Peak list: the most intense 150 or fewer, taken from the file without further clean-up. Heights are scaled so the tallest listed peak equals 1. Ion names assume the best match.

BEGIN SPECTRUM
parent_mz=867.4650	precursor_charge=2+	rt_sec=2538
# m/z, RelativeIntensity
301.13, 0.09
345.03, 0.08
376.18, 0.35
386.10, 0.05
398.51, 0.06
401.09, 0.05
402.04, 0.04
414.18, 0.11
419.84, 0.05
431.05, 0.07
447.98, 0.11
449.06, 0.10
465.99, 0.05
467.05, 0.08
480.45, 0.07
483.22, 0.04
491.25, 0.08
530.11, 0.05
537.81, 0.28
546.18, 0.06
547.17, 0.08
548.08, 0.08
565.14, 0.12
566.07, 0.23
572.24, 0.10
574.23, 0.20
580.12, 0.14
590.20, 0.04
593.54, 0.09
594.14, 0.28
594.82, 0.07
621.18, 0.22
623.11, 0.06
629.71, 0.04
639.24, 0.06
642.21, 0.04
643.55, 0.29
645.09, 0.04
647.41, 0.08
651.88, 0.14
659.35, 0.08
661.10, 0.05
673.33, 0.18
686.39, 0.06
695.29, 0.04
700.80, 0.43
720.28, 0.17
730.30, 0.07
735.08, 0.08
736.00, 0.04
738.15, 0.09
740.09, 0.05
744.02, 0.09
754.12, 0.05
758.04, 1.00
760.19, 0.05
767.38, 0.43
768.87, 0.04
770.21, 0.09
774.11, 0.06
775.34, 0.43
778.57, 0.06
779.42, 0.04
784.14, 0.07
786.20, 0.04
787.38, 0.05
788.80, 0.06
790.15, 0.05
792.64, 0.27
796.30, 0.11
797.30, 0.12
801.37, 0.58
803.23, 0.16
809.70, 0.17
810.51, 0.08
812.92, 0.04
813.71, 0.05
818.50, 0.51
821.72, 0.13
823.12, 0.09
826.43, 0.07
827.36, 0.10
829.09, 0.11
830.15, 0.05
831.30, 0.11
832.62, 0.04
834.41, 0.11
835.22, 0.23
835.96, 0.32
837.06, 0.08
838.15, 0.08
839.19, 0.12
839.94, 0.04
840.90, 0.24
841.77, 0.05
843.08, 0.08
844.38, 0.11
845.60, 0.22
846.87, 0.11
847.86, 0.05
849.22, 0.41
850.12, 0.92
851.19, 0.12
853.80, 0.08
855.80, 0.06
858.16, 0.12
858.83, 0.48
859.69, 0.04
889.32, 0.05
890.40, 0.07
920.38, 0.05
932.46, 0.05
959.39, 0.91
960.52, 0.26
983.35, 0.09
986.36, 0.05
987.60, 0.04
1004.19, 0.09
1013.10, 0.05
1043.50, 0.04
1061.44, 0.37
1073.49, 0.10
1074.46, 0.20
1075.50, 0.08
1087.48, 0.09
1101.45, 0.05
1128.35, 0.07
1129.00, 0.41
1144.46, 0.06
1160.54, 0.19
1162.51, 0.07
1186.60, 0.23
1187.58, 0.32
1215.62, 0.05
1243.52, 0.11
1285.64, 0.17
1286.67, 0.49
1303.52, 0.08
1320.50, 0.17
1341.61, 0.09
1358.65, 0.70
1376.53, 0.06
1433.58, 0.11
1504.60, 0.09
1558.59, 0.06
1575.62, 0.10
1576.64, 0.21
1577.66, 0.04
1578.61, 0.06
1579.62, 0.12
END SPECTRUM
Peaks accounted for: b7+ (959.39), b11+ (1358.65), y5+ (775.34), y8+ (1061.44), y1+ (376.18), b7+ M+1 (960.52), b3+ (574.23), y9+ (1160.54), b4+ (673.33), y10+ (1320.50), b2+ (414.18), y11+ (1433.58), b6+ (844.38), b10+ (1243.52), b6-NH3+ (827.36), b1+ (301.13), b8+ (1087.48), b11-NH3+ (1341.61), y4+ (647.41), y10-NH3+ (1303.52), y2+ (491.25), b6-H2O+ (826.43), y6+ (890.40), b5+ (730.30), b9+ (1144.46), a3+ (546.18), y7-H2O+ (986.36), y3+ (590.20), y8-H2O+ (1043.50)
Proposed peptides:
- [TMT6plex]-ALC[Carbamidomethyl]VGNDQGVDK[TMT6plex]	confident
Molecular formula: C67[13C]8H126N18[15N]2O24S; Precursor mass error: -1.7 ppm; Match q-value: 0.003; Precursor neutral mass: 1732.915 Da; Order not fixed by the main ion series: none

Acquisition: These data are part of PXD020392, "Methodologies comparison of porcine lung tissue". The sample is from Sus scrofa domesticus. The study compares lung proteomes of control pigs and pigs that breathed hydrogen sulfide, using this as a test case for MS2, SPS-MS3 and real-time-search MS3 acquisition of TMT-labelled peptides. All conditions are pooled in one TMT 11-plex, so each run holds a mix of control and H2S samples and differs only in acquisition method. Sample details: material: lung tissue; tmt mix: control and hydrogen sulfide inhalation lung samples; fraction: fraction 4. Enzymatic digestion was performed using trypsin. Measured on Orbitrap Fusion Lumos (CID). Fragments were measured at unit resolution, so match them within 0.5 m/z.